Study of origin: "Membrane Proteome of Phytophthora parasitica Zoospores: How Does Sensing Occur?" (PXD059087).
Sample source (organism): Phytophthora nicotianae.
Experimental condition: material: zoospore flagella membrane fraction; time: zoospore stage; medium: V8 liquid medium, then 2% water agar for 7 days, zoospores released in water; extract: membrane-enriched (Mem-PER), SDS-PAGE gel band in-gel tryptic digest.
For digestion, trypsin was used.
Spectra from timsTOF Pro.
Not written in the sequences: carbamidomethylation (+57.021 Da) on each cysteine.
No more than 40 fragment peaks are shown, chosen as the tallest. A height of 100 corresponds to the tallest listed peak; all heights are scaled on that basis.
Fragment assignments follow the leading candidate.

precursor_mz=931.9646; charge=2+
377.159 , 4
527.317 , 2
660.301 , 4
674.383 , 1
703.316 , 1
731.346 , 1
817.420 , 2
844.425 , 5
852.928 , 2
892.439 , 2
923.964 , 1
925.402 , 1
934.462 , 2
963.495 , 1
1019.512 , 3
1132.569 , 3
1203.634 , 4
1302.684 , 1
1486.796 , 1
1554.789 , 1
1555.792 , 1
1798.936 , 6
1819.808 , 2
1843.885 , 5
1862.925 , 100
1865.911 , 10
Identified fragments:
* 527.317 = y5
* 674.383 = y6
* 1019.512 = y9
* 1132.569 = y10
* 1203.634 = y11
* 1302.684 = y12
* 1486.796 = y14
* 817.420 = y15²⁺
* 852.928 = y16²⁺
* 660.301 = b7
* 731.346 = b8
* 844.425 = b9
* 1862.925 = p
Match: ASAM(ox)PSVALSEEFPSVPK
P(correct): 99%
Next best: none
Elemental formula: C82H131N19O28S; Calculated monoisotopic mass: 1861.9132 Da; Precursor error: +0.8 ppm; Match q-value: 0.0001; Precursor neutral mass: 1861.915 Da; Order not shown by the fragments: A1-S2, P5-S6, S10-E12, P14-K18